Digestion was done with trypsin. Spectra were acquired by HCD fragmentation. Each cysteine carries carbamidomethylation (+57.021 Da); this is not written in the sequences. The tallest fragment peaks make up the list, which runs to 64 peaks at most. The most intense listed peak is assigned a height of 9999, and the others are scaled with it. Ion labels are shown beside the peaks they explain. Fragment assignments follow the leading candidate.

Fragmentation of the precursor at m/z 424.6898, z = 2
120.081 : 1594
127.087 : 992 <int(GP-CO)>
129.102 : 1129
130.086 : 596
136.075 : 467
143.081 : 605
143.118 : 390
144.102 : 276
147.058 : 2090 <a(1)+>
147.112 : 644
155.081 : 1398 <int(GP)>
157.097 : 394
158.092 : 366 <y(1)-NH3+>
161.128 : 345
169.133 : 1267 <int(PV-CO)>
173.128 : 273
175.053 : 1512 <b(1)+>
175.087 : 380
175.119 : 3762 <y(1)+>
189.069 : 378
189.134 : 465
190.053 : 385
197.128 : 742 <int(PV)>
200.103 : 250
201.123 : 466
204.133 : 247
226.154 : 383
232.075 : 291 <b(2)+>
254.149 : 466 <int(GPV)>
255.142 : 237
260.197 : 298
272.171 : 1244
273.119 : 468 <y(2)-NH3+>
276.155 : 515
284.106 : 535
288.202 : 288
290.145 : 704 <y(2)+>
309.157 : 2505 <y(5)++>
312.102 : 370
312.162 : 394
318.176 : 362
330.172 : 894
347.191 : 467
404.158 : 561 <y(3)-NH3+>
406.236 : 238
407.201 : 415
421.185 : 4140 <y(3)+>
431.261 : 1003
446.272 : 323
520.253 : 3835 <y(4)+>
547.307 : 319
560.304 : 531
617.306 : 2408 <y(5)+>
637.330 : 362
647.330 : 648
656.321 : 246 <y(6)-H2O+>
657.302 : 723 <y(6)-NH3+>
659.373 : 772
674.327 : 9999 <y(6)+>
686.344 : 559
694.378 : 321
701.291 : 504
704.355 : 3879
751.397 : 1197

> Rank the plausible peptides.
{"[Carbamyl]-MGPVMDR": "99%"}

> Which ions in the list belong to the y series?
y1, y2, y3, y4, y5 and y6.

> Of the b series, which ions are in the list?
b1 and b2.

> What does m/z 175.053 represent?
The m/z 175.053 peak is b(1)+, meaning the first residue (M), charge 1+.

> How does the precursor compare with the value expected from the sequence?
Calculated m/z 424.6913 implies an error of -3.5 ppm.